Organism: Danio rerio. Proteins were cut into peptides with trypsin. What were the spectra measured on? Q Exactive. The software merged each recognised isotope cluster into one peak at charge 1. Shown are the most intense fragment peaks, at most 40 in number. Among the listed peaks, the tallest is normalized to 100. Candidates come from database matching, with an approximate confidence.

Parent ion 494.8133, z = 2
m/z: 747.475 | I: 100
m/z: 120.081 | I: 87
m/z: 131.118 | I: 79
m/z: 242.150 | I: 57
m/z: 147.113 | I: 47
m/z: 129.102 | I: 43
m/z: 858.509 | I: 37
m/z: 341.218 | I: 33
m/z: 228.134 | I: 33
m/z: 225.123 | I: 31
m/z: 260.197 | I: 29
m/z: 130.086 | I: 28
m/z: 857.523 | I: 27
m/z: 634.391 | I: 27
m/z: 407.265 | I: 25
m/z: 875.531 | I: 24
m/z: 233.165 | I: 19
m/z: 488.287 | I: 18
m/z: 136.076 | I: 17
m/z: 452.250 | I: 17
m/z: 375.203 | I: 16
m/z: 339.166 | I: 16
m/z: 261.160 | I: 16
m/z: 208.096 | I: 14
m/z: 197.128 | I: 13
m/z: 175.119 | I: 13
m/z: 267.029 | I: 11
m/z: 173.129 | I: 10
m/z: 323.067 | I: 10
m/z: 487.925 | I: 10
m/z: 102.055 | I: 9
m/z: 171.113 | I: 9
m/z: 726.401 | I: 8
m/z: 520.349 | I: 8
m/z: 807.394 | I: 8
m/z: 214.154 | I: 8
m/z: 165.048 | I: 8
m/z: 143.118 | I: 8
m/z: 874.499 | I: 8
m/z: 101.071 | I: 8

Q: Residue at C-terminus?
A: Lysine [K].

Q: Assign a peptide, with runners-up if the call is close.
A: LQLNLFLK
Certainty: 0.99

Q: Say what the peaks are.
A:
747.48 → y6
120.08 → imm. F
242.15 → b2
147.11 → y1
129.10 → y1-H2O
858.51 → y7-NH3
341.22 → LNL internal
228.13 → LN internal
225.12 → b2-NH3
260.20 → y2
130.09 → y1-NH3
634.39 → y5
407.27 → y3
875.53 → y7
233.17 → LF-CO internal
488.29 → LNLF internal
452.25 → b4-NH3
375.20 → NLF internal
261.16 → LF internal
520.35 → y4
214.15 → a2
101.07 → imm. Q